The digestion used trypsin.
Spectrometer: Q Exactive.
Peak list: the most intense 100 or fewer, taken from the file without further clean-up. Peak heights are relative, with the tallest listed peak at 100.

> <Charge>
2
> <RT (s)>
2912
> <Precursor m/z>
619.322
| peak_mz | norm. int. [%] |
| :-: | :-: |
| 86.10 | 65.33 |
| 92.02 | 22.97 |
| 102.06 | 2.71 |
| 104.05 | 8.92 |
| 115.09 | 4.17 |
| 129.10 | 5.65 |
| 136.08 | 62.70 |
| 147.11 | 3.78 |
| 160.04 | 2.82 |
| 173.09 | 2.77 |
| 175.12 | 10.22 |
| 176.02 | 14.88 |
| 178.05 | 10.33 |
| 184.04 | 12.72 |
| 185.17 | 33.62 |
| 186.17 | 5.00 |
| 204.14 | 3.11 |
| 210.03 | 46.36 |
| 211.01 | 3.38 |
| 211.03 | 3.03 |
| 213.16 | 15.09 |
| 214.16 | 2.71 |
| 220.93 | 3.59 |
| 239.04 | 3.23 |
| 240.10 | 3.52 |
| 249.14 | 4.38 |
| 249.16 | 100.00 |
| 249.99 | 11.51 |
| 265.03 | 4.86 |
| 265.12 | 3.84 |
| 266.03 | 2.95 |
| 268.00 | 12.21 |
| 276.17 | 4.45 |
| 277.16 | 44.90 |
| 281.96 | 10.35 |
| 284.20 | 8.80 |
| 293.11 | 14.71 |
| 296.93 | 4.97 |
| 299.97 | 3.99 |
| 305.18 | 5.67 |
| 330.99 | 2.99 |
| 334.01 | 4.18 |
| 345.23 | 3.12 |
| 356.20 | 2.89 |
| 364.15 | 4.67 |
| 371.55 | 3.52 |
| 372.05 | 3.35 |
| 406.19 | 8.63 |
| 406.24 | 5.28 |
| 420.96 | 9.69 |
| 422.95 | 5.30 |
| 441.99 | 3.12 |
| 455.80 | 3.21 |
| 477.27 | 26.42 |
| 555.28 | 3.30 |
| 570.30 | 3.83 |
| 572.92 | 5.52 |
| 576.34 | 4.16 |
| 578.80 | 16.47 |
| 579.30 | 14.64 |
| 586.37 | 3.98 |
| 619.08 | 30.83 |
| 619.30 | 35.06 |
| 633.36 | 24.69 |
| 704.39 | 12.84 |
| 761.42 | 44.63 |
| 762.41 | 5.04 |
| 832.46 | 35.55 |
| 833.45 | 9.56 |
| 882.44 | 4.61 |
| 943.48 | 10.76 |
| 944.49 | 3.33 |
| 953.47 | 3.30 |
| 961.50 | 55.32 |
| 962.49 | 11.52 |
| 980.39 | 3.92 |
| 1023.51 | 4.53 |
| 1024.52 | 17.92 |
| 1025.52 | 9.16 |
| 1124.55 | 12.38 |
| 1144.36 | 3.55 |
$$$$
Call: LYEAGAGVATTGK
Confidence in the match: confident
Modified residues: none
Chemical formula: C54H88N14O19
Explained intensity: 51%
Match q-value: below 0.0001
Measured neutral mass: 1236.629 Da
Fragment matches: 249.16 a2 | 86.10 immonium L/I | 136.08 immonium Y | 961.50 y11 | 277.16 b2 | 761.42 y9 | 832.46 y10 | 477.27 y5 | 633.36 y7 | 293.11 internal-YE | 704.39 y8 | 833.45 y10+i | 406.19 b3 | 305.18 y3 | 129.10 y1-H2O | 406.24 y4 | 364.15 internal-YEA | 576.34 y6 | 265.12 internal-YE-CO | 147.11 y1 | 204.14 y2 | 173.09 internal-AT | 102.06 immonium E